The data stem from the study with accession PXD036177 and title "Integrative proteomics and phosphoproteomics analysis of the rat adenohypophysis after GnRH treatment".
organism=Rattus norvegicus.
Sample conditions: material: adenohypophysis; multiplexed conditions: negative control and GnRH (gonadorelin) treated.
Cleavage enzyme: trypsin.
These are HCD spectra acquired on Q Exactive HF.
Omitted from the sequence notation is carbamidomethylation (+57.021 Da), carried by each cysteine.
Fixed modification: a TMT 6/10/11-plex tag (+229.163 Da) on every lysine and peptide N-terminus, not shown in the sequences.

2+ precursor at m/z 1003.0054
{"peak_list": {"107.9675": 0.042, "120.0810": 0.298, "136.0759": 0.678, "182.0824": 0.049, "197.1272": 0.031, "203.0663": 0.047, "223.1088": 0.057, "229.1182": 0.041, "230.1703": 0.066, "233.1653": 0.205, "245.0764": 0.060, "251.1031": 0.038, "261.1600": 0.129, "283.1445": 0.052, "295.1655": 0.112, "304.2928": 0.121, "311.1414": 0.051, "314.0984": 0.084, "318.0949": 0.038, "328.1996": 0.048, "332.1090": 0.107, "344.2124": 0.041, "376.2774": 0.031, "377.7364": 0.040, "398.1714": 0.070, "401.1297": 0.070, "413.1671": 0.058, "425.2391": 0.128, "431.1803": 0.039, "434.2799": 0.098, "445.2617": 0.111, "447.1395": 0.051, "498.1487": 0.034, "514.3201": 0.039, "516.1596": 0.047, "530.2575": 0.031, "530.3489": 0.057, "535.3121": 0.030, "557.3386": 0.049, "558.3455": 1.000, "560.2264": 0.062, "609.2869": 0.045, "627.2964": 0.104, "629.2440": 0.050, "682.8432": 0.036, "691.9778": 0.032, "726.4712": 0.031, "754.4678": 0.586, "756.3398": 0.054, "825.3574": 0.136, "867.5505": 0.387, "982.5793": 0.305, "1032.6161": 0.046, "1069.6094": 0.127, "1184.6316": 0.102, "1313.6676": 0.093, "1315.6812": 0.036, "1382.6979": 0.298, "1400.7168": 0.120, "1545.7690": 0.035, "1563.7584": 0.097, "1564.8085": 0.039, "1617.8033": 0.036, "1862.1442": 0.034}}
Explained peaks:
y1	182.0824
y2	295.1655
b1	344.2124
b2	445.2617
b3	558.3455
b5	754.4678
b6	867.5505
b7	982.5793
b8	1069.6094
b9	1184.6316
b10	1313.6676
b11	1400.7168
b11-H2O	1382.6979
b12-H2O	1545.7690
a3	530.3489
a5	726.4712
PV internal	197.1272
DS internal	203.0663
SY-CO internal	223.1088
LD internal	229.1182
FL-CO internal	233.1653
DE internal	245.0764
SY internal	251.1031
FL internal	261.1600
YF-CO internal	283.1445
YF internal	311.1414
SDE-H2O internal	314.0984
DSD internal	318.0949
SDE internal	332.1090
SYF internal	398.1714
PVLD internal	425.2391
LDSD internal	431.1803
DSDE internal	447.1395
PVLDSD internal	627.2964
imm. F	120.0810
imm. Y	136.0759
tag ion	230.1703
Ranked matches:
- NTLPVLDSDESYFLY - 0.99
Calculated monoisotopic mass: 2003.9931 Da | Precursor error: +1.6 ppm | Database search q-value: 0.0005 | Specificity: one end was not made by the enzyme | Residues the ladder does not order: P4-V5, Y12-F13